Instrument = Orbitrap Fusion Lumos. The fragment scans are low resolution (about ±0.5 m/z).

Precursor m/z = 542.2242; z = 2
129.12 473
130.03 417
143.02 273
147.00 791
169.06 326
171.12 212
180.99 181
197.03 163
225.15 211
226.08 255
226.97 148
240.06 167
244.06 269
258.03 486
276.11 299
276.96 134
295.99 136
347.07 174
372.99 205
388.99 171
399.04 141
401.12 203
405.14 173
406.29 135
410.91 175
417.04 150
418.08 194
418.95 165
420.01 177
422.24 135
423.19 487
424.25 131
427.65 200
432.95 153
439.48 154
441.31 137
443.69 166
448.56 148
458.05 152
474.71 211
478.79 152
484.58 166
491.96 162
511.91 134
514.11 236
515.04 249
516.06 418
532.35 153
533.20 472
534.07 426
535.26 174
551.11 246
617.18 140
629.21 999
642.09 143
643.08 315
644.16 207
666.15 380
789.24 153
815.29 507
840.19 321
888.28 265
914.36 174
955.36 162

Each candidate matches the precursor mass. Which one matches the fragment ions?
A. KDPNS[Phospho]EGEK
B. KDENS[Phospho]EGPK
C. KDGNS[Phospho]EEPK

Option A. For the b and y ions, the match counts are 7 for A, 5 for B and 5 for C.

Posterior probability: 98%
Peak labels:
m/z 129.12: y1-H2O
m/z 147.00: y1
m/z 226.08: b2-H2O
m/z 244.06: b2
m/z 276.11: y2
m/z 533.20: precursor-H2O^2
m/z 629.21: y5
m/z 840.19: y7
m/z 955.36: y8